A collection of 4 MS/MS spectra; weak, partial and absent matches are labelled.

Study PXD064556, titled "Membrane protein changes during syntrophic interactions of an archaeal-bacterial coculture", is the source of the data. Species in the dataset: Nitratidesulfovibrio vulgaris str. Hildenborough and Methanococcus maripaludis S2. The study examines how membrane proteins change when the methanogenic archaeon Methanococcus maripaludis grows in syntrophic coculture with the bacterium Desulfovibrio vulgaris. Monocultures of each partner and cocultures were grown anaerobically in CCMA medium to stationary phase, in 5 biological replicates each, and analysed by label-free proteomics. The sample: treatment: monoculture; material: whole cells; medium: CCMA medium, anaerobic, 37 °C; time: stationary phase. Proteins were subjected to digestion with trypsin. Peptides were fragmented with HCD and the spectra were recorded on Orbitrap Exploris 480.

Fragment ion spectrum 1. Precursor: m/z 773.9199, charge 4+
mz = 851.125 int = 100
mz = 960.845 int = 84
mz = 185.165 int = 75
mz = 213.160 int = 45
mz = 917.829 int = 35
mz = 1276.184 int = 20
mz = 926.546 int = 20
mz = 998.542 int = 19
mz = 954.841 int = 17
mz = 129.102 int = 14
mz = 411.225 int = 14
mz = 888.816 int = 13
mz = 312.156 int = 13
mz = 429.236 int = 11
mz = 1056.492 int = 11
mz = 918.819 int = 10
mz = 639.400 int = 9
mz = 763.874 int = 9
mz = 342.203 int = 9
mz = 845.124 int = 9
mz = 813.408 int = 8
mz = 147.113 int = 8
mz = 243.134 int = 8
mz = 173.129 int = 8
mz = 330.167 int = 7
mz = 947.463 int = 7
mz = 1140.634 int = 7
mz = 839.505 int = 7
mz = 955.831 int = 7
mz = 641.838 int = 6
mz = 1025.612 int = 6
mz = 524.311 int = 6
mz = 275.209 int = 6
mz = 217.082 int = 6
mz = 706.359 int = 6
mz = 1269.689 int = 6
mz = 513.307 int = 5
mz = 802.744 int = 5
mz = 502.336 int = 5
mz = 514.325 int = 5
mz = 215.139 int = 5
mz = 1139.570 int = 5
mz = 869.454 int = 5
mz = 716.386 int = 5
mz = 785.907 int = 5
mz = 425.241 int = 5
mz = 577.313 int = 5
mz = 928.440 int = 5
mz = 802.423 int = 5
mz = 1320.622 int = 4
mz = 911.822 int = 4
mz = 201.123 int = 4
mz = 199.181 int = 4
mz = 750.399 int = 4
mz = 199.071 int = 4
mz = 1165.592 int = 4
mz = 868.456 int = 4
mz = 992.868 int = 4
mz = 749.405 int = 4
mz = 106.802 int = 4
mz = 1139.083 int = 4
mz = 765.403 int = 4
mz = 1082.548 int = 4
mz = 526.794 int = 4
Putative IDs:
#1 VLESIPEELRDKIATEEDVSSIHNLKK: 0.50
#2 VIESIPEELRDKIATEEDVSSIHNLKK: 0.50
These differ only by I and L, which have the same mass.
Fragment matches for the first candidate:
147.113: y1
275.209: y2
502.336: y4
639.400: y5
839.505: y7
926.546: y8
1025.612: y9
513.307: y9^2
1140.634: y10
1269.689: y11
750.399: y13^2
785.907: y14^2
1276.184: y22^2
851.125: y22^3
888.816: y23^3
917.829: y24^3
960.845: y25^3
998.542: y26^3
213.160: b2
342.203: b3
429.236: b4
129.102: y1-18
411.225: b4-18
524.311: b5-18
185.165: a2
173.129: int(SI-28)
199.071: int(ES-18)
201.123: int(SI)
215.139: int(LE-28)
217.082: int(ES)
243.134: int(LE)
312.156: int(LES-18)
330.167: int(LES)

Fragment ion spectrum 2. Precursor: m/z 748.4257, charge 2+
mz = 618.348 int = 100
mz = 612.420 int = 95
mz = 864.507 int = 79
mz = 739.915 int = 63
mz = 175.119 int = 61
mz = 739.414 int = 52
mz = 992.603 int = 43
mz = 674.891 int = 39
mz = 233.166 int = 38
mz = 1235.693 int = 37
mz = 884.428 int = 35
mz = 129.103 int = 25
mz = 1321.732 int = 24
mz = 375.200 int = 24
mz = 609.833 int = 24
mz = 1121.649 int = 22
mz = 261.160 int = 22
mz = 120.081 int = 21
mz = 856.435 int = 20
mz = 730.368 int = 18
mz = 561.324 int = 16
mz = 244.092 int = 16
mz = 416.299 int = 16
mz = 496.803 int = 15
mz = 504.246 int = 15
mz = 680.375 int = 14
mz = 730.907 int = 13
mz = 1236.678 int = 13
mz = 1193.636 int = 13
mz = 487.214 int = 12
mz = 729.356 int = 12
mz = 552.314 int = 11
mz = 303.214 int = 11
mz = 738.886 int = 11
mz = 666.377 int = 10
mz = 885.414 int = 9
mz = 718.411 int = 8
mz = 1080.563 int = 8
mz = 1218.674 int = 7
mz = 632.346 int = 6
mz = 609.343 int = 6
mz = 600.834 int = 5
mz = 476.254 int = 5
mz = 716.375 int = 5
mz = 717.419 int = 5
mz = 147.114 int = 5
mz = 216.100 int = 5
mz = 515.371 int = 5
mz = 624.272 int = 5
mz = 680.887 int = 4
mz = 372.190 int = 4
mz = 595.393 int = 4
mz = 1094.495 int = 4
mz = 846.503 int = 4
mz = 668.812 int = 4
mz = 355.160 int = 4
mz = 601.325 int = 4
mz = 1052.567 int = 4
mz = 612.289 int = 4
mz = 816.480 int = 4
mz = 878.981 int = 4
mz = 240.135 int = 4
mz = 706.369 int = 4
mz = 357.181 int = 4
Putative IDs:
#1 FLNEKDHPVLKR: 0.99
Calculated mass: 1494.8307 Da
Mass error: +4.1 ppm
Share of listed intensity explained: 82%
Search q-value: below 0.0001
Fragment matches:
175.119: y1
303.214: y2
416.299: y3
515.371: y4
612.420: y5
864.507: y7
992.603: y8
496.803: y8^2
1121.649: y9
561.324: y9^2
1235.693: y10
618.348: y10^2
674.891: y11^2
261.160: b2
375.200: b3
504.246: b4
632.346: b5
884.428: b7
1193.636: b10
1321.732: b11
595.393: y5-17
846.503: y7-18
609.343: y10-18^2
609.833: y10-17^2
666.377: y11-17^2
729.356: b6-18
233.166: a2
476.254: a4
856.435: a7
739.414: p-18^2
739.915: p-17^2
216.100: int(NE-28)
244.092: int(NE)
372.190: int(NEK)
487.214: int(NEKD)
120.081: imm. F

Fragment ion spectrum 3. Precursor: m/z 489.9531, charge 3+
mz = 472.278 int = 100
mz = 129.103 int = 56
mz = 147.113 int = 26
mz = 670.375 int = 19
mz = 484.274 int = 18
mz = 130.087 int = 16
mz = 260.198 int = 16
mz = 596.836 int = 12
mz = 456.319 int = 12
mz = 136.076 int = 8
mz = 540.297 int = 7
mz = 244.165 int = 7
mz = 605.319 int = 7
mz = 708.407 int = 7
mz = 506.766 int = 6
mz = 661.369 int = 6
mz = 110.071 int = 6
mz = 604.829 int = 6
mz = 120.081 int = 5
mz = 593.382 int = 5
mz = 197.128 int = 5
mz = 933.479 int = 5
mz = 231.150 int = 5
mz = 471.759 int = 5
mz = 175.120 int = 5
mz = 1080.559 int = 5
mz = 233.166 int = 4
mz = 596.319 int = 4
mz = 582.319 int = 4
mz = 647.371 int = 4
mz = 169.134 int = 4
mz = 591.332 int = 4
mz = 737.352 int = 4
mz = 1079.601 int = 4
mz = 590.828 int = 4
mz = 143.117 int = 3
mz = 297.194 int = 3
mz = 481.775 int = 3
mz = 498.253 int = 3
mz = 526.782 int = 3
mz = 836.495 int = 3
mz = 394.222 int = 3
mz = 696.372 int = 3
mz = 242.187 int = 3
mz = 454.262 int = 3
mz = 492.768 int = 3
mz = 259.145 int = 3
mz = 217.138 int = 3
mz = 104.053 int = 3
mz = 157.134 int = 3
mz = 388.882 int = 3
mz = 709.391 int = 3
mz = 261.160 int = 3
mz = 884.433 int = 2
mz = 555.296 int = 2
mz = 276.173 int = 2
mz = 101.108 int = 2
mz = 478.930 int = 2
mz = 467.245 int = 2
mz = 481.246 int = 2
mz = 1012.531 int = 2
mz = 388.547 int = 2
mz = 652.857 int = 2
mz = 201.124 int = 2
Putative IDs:
#1 KFLNEKDHPVLK: 0.99
Calculated mass: 1466.8245 Da
Mass error: +8.8 ppm
Share of listed intensity explained: 56%
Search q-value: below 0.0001
Fragment matches:
147.113: y1
260.198: y2
456.319: y4
593.382: y5
297.194: y5^2
708.407: y6
836.495: y7
1079.601: y9
540.297: y9^2
596.836: y10^2
670.375: y11^2
276.173: b2
1012.531: b8
506.766: b8^2
555.296: b9^2
604.829: b10^2
661.369: b11^2
129.103: y1-18
130.087: y1-17
242.187: y2-18
259.145: b2-17
498.253: b8-17^2
596.319: b10-17^2
652.857: b11-17^2
101.108: a1
484.274: p-17^3
169.134: int(PV-28)
197.128: int(PV)
233.166: int(FL-28)
261.160: int(FL)
110.071: imm. H
120.081: imm. F

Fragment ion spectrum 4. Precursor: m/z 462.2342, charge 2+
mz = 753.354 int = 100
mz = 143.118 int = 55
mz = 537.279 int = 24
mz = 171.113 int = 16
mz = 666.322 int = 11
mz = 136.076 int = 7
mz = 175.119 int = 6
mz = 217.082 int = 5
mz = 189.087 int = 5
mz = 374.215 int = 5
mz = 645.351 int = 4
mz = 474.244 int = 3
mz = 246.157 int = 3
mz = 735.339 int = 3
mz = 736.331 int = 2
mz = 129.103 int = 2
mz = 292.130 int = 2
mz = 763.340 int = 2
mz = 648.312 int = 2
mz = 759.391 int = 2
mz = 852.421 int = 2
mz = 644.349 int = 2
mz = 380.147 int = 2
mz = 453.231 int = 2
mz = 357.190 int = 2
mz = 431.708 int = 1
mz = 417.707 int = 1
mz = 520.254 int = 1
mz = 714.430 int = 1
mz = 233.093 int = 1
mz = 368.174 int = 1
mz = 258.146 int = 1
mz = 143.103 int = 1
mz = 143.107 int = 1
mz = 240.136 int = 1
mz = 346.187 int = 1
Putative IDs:
#1 AVSEYQAR: 0.99
Calculated mass: 922.4508 Da
Mass error: +3.2 ppm
Share of listed intensity explained: 92%
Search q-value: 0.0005
Fragment matches:
175.119: y1
246.157: y2
374.215: y3
537.279: y4
666.322: y5
753.354: y6
852.421: y7
171.113: b2
258.146: b3
357.190: y3-17
520.254: y4-17
648.312: y5-18
735.339: y6-18
736.331: y6-17
368.174: y6-18^2
417.707: y7-18^2
240.136: b3-18
143.118: a2
453.231: p-18^2
189.087: int(SE-28)
217.082: int(SE)
292.130: int(YQ)
380.147: int(SEY)
136.076: imm. Y